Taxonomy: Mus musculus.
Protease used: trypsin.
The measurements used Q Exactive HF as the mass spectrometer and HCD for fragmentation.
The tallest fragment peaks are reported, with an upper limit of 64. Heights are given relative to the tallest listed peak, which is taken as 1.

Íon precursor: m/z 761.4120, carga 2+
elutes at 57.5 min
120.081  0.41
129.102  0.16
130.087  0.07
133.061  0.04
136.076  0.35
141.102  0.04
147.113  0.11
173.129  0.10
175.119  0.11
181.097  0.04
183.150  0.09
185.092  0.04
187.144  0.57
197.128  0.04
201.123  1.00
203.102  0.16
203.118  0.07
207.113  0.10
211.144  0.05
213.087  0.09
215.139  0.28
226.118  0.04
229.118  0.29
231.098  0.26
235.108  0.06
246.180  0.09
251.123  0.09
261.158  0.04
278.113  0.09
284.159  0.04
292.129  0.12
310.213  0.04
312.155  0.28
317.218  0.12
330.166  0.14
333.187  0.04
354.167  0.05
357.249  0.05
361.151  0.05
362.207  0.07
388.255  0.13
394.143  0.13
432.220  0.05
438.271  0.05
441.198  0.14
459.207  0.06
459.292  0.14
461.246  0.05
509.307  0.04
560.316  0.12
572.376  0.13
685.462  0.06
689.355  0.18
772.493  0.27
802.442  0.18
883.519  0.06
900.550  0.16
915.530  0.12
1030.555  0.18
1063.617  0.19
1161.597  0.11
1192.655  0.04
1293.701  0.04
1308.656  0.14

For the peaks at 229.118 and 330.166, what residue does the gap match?
Here the gap is 101.048, a match for threonine (T) with its residue mass of 101.048.

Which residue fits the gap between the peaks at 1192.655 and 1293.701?
gap=101.046; residue=threonine (T); residue mass=101.048

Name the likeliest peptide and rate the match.
* DITEYQSILAAAVK (confident, 99%)

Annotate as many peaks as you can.
y1: 147.11
y2: 246.18
y3: 317.22
y4: 388.26
y5: 459.29
y6: 572.38
y7: 685.46
y8: 772.49
y9: 900.55
y10: 1063.62
y11: 1192.66
y12: 1293.70
b2: 229.12
b3: 330.17
b4: 459.21
y1-H2O: 129.10
y1-NH3: 130.09
y9-NH3: 883.52
b3-H2O: 312.16
b4-H2O: 441.20
a2: 201.12
internal-IT-CO: 187.14
internal-IT-H2O: 197.13
internal-TE-CO: 203.10
internal-TE-H2O: 213.09
internal-IT: 215.14
internal-TE: 231.10
internal-YQ: 292.13
imm. Y: 136.08

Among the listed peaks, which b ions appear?
b2, b3 and b4.

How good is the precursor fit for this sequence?
We calculate m/z 761.4116, so the error is +0.5 ppm.

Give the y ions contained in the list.
y1, y2, y3, y4, y5, y6, y7, y8, y9, y10, y11 and y12.